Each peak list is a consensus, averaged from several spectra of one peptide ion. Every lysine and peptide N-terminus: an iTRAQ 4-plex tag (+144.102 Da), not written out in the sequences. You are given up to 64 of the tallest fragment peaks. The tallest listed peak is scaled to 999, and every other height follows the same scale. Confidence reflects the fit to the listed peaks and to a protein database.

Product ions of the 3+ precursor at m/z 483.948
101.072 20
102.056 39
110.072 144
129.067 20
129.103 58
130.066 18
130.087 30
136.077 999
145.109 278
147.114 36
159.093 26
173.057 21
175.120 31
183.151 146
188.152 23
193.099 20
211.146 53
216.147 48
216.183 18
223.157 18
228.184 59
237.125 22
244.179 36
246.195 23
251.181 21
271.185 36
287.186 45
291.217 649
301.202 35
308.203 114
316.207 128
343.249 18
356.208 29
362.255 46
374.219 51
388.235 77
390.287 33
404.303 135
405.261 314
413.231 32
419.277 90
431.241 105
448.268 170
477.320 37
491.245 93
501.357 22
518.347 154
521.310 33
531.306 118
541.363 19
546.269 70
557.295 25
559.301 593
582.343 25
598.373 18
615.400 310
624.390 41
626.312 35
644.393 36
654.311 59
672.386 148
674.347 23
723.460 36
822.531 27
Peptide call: AASGQLYPLNK
Match probability: 99%
Modifications: only the fixed ones | Molecular formula: C60[13C]6H108N16[15N]2O18 | Calculated mass: 1448.8231 Da | Explained intensity: 70%
Peak identities: y1+ (291.217); y2+ (405.261); y3+ (518.347); y4+ (615.400); y4++ (308.203); b1+ (216.147); b2+ (287.186); b3+ (374.219); b4+ (431.241); b5+ (559.301); b6+ (672.386); y2-NH3+ (388.235); y4-NH3+ (598.373); b3-H2O+ (356.208); b4-H2O+ (413.231); a1+ (188.152); a5+ (531.306); a6+ (644.393); internal-PL-CO (183.151); internal-PL (211.146); Q immonium (101.072); Y immonium (136.077); tag ion (145.109)

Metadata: The sample derives from Plasmodium falciparum. Peptide fragmentation: HCD.